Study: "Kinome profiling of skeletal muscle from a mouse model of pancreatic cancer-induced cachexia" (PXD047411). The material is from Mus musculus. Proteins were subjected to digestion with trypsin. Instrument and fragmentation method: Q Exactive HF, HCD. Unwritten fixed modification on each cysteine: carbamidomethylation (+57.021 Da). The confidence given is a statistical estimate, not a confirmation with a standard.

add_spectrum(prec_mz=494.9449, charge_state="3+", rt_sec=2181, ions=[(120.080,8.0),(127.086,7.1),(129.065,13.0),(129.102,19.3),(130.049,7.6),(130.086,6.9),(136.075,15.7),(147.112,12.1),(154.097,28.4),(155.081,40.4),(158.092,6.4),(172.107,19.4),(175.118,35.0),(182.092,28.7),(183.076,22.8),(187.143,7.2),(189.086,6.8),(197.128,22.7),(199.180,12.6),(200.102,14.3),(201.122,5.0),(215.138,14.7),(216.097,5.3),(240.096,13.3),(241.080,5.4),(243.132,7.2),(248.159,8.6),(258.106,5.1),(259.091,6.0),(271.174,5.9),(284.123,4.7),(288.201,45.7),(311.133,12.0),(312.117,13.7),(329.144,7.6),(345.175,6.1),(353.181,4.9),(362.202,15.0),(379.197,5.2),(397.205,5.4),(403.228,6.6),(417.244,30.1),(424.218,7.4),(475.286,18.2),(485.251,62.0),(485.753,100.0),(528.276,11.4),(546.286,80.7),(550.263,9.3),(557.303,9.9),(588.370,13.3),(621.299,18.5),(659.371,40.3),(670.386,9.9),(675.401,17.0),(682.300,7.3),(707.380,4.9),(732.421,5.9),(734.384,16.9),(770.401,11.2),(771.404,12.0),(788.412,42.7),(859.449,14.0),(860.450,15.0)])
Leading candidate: LLHTQNTSLINTK [0.90]
Modified residues: none | Bond coverage: 7 of 12 | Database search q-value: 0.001 | Specificity: one end was not made by the enzyme
Fragment matches:
* 129.102 = y1-H2O
* 475.286 = y4
* 675.401 = y6
* 362.202 = y3
* 588.370 = y5
* 199.180 = a2
* 147.112 = y1
* 248.159 = y2
* 130.086 = y1-NH3
* 345.175 = y3-NH3
* 707.380 = b6